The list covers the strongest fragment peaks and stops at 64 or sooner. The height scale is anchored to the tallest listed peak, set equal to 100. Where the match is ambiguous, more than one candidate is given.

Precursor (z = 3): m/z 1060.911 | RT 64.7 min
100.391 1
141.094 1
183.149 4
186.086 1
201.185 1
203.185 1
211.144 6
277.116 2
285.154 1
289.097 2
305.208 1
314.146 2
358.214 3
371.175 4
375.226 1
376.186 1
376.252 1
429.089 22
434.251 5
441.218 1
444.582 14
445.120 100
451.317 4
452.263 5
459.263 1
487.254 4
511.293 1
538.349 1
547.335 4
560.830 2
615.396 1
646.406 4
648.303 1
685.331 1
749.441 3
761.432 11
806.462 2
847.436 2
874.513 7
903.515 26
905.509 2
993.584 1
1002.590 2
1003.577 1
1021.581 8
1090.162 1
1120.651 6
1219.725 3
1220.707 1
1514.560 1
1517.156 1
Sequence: (itraq8)-ELVDIFVVGQQC(cam)PLFEVPGPNSK(itraq8)
Conf.: secure
Close rivals: none
Molecular formula: C131[13C]14H230N34[15N]2O41S; Monoisotopic mass: 3179.7150 Da; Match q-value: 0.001; Observed mass: 3179.711 Da; Residues the ladder does not order: G9-E16, P20-N21
Explained peaks:
100.391 1 ?
141.094 1 ?
183.149 4 ?
186.086 1 ?
201.185 1 ?
203.185 1 ?
211.144 6 ?
277.116 2 ?
285.154 1 int VGQ
289.097 2 ?
305.208 1 whole tag
314.146 2 int GQQ
358.214 3 int PLF
371.175 4 int C(cam)PL
375.226 1 y4^2
376.186 1 int DIF
376.252 1 ?
429.089 22 ?
434.251 5 b1
441.218 1 ?
444.582 14 ?
445.120 100 ?
451.317 4 y1
452.263 5 y6^2
459.263 1 ?
487.254 4 int PLFE
511.293 1 ?
538.349 1 y2
547.335 4 b2
560.830 2 ?
615.396 1 ?
646.406 4 b3
648.303 1 ?
685.331 1 ?
749.441 3 y4
761.432 11 b4
806.462 2 y5
847.436 2 ?
874.513 7 b5
903.515 26 y6
905.509 2 ?
993.584 1 a6
1002.590 2 y7
1003.577 1 b6-18
1021.581 8 b6
1090.162 1 ?
1120.651 6 b7
1219.725 3 b8
1220.707 1 ?
1514.560 1 ?
1517.156 1 ?

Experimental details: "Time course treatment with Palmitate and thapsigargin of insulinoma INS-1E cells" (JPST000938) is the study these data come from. Organism: Rattus rattus. Recorded for this sample: material: INS-1E insulinoma cells; strain: INS-1E. The digestion used trypsin. Measured on LTQ Orbitrap Velos (HCD).